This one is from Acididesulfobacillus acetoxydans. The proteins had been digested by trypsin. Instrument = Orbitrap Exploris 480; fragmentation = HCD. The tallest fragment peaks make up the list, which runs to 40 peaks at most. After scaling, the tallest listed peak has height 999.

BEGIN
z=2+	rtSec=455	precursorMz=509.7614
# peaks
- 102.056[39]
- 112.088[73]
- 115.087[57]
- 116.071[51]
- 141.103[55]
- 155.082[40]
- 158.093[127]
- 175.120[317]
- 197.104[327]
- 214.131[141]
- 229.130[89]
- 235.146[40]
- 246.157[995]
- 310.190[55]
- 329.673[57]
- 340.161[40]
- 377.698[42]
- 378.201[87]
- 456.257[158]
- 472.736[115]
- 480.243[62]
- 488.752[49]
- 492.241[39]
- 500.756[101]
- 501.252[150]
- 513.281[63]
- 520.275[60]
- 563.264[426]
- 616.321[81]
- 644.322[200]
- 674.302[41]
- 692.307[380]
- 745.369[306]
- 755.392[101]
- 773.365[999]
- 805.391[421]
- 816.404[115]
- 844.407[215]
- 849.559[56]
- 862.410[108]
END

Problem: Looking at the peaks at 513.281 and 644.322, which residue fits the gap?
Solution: Measured gap 131.041 versus residue mass 131.040: a match to methionine (M).

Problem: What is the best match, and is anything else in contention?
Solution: GRIEGMEAR (almost certain)

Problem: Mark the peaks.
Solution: 102.056 imm(E), 112.088 imm(R-NH3), 158.093 y1-NH3, 175.120 y1, 197.104 b2-NH3, 214.131 b2, 229.130 y2-NH3, 246.157 y2, 310.190 b3-NH3, 456.257 b4, 472.736 y8-NH3 2+, 500.756 p-H2O 2+, 501.252 p-NH3 2+, 513.281 b5, 563.264 y5, 644.322 b6, 674.302 y6-H2O, 692.307 y6, 745.369 a7, 773.365 b7, 805.391 y7, 816.404 a8, 844.407 b8

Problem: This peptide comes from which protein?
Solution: Elongation factor G (fusA, A0A8S0W1Y7), residues 627 to 635.

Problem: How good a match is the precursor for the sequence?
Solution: The expected m/z is 509.7586, making the error +5.6 ppm.

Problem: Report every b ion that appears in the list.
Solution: b2, b4, b5, b6, b7 and b8.